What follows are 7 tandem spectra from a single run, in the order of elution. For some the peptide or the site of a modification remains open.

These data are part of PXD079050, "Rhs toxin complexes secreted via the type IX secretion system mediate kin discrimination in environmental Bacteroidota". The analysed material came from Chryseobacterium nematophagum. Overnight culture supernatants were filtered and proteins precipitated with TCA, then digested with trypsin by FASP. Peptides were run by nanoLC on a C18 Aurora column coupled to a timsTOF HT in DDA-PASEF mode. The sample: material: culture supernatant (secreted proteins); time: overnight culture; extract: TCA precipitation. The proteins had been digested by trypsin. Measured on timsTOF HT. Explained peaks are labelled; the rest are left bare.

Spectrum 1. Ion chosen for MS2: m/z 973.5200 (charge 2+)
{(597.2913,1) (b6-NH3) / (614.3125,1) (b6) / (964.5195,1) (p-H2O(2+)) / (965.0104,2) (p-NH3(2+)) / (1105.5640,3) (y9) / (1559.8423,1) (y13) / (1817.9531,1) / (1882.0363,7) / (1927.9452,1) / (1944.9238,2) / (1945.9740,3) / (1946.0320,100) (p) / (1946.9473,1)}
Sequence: GTVENLVKPENKEM[Oxidation]LTK [tentative]

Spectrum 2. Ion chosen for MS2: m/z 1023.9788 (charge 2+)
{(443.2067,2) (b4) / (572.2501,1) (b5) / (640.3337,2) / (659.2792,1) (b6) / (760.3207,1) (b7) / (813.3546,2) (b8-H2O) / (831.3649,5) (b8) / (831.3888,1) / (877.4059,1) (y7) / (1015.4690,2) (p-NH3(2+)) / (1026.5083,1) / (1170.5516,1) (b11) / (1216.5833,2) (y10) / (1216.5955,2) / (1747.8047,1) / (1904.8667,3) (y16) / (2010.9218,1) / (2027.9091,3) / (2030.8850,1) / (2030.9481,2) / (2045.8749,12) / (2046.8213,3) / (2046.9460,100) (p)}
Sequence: AAHYESTAPEIWEQTEGK [fairly confident]
Modified residues: none
Mass error: +4.9 ppm
Bonds covered: 7 of 17

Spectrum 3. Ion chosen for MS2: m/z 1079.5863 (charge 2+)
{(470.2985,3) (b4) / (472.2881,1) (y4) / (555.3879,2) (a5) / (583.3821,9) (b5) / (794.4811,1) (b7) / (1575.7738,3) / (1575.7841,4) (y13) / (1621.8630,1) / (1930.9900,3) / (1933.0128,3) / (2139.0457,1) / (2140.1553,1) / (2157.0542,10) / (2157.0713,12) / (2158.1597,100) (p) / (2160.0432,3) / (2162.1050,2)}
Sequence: LIKDIPNPEFNEIYLSPR [tentative]

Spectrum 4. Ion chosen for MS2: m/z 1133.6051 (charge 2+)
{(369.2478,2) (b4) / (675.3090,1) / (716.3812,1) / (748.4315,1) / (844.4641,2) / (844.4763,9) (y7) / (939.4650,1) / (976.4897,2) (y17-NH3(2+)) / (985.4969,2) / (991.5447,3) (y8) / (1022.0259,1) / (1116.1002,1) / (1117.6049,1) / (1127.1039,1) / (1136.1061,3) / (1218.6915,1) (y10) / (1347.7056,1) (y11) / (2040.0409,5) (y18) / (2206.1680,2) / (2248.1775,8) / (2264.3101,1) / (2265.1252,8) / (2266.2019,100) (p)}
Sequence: LLAANTSTFENLFPTIEKEK [fairly confident]
Modified residues: none
Mass error: +2.8 ppm
Bonds covered: 6 of 19

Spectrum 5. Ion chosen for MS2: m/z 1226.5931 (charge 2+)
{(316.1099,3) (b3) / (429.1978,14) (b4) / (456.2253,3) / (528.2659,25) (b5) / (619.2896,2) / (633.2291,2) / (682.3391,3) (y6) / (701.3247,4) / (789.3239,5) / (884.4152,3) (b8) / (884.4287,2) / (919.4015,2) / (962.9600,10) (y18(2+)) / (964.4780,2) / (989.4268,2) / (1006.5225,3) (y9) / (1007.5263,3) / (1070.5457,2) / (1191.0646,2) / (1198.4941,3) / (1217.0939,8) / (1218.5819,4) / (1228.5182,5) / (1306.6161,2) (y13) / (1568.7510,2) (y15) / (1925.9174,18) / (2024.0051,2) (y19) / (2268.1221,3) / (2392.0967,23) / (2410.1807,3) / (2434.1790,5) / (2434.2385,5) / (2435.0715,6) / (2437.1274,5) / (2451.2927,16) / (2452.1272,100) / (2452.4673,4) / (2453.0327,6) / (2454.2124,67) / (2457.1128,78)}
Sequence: DAELVPC[Carbamidomethyl]VVYGGGEPLNFSATEK [fairly confident]
Modified residues: carbamidomethylation on C7
Mass error: +3.6 ppm
Bonds covered: 7 of 22

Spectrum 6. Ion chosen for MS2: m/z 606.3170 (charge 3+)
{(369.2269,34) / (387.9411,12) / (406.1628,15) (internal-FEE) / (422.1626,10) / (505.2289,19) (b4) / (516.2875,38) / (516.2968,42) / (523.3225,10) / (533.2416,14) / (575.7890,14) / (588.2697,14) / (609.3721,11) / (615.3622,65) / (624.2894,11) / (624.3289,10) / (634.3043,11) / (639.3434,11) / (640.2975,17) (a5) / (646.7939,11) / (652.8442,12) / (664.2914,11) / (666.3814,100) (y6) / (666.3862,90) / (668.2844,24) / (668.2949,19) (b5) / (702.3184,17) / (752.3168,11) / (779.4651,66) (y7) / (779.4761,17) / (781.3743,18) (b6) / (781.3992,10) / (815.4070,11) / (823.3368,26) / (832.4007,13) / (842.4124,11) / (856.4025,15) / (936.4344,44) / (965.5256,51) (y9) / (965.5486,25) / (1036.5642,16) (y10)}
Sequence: VFEEYLAGELGSLVYK [fairly confident]
Modified residues: none
Mass error: -0.2 ppm
Bonds covered: 6 of 15

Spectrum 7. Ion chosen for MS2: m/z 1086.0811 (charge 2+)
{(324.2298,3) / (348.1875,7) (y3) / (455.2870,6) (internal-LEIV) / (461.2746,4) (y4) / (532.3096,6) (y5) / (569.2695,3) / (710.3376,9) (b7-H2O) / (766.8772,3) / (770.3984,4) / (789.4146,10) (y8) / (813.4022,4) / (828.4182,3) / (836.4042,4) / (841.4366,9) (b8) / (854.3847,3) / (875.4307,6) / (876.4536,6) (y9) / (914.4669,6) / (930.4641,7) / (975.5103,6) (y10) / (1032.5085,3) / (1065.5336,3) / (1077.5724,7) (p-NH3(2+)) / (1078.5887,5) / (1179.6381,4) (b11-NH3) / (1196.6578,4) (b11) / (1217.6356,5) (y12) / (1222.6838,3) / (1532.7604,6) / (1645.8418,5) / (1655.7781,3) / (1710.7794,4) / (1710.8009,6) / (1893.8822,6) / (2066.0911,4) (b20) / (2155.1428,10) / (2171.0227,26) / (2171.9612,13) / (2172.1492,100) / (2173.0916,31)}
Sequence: QAAITNEILEIVSGAEALKNS [fairly confident]
Modified residues: none
Mass error: -0.2 ppm
Bonds covered: 9 of 20